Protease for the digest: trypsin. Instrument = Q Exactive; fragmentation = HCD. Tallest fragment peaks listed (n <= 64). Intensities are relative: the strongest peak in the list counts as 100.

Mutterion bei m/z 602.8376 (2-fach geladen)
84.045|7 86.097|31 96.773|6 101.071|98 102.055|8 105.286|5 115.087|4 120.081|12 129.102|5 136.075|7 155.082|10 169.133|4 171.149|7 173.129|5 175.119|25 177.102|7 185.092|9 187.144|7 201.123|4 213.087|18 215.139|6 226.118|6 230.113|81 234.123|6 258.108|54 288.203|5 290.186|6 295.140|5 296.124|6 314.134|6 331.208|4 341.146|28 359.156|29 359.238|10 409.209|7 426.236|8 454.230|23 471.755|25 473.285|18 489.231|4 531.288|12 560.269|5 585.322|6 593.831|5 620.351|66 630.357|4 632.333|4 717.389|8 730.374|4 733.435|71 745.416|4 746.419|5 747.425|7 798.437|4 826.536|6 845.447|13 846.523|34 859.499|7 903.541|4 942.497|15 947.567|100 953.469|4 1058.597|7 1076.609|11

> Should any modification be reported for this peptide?
Yes, list carbamidomethylation on the N-terminus.

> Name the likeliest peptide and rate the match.
[Carbamidomethyl]-AETLLFNALR (highly likely, 85%); else something unlisted (less likely, 15%)

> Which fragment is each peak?
175.119 -> y1, 288.203 -> y2, 359.238 -> y3, 473.285 -> y4, 620.351 -> y5, 733.435 -> y6, 846.523 -> y7, 947.567 -> y8, 1076.609 -> y9, 258.108 -> b2, 359.156 -> b3, 585.322 -> b5, 1058.597 -> y9-H2O, 341.146 -> b3-H2O, 454.230 -> b4-H2O, 101.071 -> a1, 230.113 -> a2, 593.831 -> precursor-H2O²⁺, 187.144 -> int TL-CO, 215.139 -> int TL, 84.045 -> immonium E-H2O, 86.097 -> immonium L/I, 102.055 -> immonium E, 120.081 -> immonium F